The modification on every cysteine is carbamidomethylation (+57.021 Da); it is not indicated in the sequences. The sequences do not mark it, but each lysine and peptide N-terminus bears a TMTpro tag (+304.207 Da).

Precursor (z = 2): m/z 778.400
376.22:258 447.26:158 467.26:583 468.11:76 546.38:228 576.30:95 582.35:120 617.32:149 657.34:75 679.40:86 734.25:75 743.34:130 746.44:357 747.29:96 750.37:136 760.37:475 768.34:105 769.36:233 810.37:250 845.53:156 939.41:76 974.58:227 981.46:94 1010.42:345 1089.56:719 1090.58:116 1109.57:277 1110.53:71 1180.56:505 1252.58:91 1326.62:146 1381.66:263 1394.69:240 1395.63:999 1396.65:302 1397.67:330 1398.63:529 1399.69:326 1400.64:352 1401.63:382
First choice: AAVAEVEDYER
Est. probability: 99%
Close rivals: n/a
Mods: only the fixed ones; Elemental formula: C61[13C]7H107N15[15N]2O24; Theoretical neutral mass: 1554.7850 Da; Bonds covered: 10 of 10; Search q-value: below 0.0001; Observed mass: 1554.785 Da; Order taken from the database: none
Fragment ions:
376.22 258 b1
447.26 158 b2
467.26 583 y3
468.11 76 y3+i
546.38 228 b3
576.30 95 none
582.35 120 y4
617.32 149 b4
657.34 75 none
679.40 86 none
734.25 75 none
743.34 130 none
746.44 357 b5
747.29 96 b5+i
750.37 136 none
760.37 475 none
768.34 105 none
769.36 233 prec-H2O^2
810.37 250 y6
845.53 156 b6
939.41 76 y7
974.58 227 b7
981.46 94 none
1010.42 345 y8
1089.56 719 b8
1090.58 116 b8+i
1109.57 277 y9
1110.53 71 y9+i
1180.56 505 y10
1252.58 91 b9
1326.62 146 none
1381.66 263 b10
1394.69 240 none
1395.63 999 none
1396.65 302 none
1397.67 330 none
1398.63 529 none
1399.69 326 none
1400.64 352 none
1401.63 382 none

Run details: The sample was sourced from Streptomyces formicae. Sample details: material: whole-cell biomass; medium: SFM agar; time: 5 days growth. Cleaved with trypsin. Tandem mass spectra were obtained on Orbitrap Eclipse by means of CID fragmentation. Fragments were measured at unit resolution, so match them within 0.5 m/z.